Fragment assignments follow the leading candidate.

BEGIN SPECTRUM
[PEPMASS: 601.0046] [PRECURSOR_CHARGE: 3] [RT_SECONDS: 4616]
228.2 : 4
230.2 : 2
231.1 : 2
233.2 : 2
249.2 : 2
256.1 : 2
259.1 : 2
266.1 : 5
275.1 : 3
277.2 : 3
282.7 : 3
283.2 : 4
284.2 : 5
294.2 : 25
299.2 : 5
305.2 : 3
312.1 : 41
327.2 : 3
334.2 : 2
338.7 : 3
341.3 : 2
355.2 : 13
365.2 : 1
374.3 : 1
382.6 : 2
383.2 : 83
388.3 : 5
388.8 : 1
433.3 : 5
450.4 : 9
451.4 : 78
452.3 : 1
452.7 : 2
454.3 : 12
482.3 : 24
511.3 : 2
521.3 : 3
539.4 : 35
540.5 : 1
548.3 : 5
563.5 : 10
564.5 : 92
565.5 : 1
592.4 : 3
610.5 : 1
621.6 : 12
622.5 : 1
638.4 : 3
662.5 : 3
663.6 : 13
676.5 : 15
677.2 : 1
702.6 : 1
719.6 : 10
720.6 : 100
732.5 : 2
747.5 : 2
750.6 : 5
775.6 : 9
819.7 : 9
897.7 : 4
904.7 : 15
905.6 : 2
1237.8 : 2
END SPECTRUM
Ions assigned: y1 451.4, y2 564.5, y3 621.6, y4 750.6, y5 897.7, y7++ 563.5, b1 433.3, b2 548.3, b3 676.5, b4 775.6, b5 904.7, a4 747.5, y1 iso1 452.3, y2 iso1 565.5, y3 iso1 622.5, b5 iso1 905.6
Match: (tmtpro)-QN(deam)QVEFEGLK(tmtpro)
Match confidence: 0.95
Modified residues: a TMTpro tag on the N-terminus, deamidation on N2 and a TMTpro tag on K10
Chemical formula: C68[13C]14H131N15[15N]4O25
Calculated monoisotopic mass: 1799.9915 Da
Mass error: +0.3 ppm
Intensity explained: 36%
Bonds covered: 9 of 9
From protein: Protein bicaudal D homolog 2 (BICD2, Q8TD16)
Residues: 200-209
Species: Homo sapiens
Precursor neutral mass: 1799.992 Da
Residues whose order the peaks leave open: none

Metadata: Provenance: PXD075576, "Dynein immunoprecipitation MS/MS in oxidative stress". In terms of species, the sample is from Homo sapiens. Proteolysis was carried out with trypsin. Fragmentation was carried out by HCD, with Orbitrap Eclipse as the instrument. Low-resolution MS/MS; allow 0.5 m/z on fragment masses.